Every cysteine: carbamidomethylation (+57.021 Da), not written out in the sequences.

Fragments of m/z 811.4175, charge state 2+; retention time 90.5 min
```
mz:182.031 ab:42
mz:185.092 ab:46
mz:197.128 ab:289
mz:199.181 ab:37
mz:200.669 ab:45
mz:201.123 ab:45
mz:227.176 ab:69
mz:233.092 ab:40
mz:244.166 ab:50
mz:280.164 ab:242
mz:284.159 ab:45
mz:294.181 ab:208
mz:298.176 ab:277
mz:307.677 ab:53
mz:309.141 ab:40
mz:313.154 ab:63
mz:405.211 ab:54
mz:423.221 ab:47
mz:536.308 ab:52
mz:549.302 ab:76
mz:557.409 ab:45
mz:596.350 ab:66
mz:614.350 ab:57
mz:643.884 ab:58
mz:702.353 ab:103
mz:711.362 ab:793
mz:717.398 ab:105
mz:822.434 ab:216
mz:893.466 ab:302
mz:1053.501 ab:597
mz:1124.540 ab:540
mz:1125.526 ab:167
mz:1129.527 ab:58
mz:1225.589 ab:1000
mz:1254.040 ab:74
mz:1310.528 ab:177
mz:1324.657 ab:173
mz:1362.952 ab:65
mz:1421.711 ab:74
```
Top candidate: LSPVTACAGQTLQ[Deamidated]FK
Confidence in the match: very high
Modified residues: deamidation on Q13
Calculated mass: 1620.8181 Da
Precursor error: +1.4 ppm
Organism: Homo sapiens
Neutral mass: 1620.820 Da
Peak annotations:
internal SP	185.092
internal PV	197.128
b2	201.123
b3-H2O	280.164
internal SPV	284.159
y2	294.181
b3	298.176
y3-H2O	405.211
y3	423.221
y4	536.308
y13-H2O 2+	702.353
y13 2+	711.362
y7	822.434
y8	893.466
y9	1053.501
y10	1124.540
y11	1225.589
y12	1324.657
y13	1421.711

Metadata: The sample was sourced from Homo sapiens. Sample details: run type: fraction series; material: cell lysate tryptic digest; method: 2D SCX-RP UHPLC-MS/MS, long gradients; fraction: SCX 20 mM salt step. Enzyme used for proteolysis: trypsin. Frag. method: HCD.